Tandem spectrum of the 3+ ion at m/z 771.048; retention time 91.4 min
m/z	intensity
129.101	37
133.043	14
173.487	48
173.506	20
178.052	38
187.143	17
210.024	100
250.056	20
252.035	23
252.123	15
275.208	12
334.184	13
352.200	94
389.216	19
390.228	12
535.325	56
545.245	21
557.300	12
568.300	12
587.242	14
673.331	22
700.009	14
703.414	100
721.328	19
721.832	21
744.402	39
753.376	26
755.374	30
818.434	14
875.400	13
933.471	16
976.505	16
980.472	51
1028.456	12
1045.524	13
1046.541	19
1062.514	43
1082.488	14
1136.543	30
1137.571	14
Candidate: TLHPLLEDGC[Carbamidomethyl]IEDDPAPYKK [0.99]
Mods: carbamidomethylation on C10; Elemental formula: C102H159N25O34S; Calculated mass: 2310.1202 Da; Share of listed intensity explained: 50%; Bond coverage: 10 of 19; Source protein: E3 ubiquitin-protein ligase RNF213 (Rnf213, E9Q555); Position in protein: 2820-2839
Labelled peaks: 275.208 (y2), 535.325 (y4), 703.414 (y6), 818.434 (y7), 933.471 (y8), 1062.514 (y9), 875.400 (y15++), 980.472 (y17++), 352.200 (b3), 976.505 (b9), 1136.543 (b10), 129.101 (y1-H2O), 334.184 (b3-H2O), 187.143 (a2), 389.216 (int PYK), 568.300 (int PLLED), 133.043 (imm. C(cam))

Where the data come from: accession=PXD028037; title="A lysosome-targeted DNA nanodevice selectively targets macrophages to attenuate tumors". Source organism: Mus musculus. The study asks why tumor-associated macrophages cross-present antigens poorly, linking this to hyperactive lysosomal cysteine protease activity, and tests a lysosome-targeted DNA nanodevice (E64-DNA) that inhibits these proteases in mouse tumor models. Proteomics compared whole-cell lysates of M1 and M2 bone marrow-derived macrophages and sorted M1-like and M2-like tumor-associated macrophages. Peptides were produced with trypsin as the protease. Instrument = Orbitrap Fusion Lumos; fragmentation = HCD.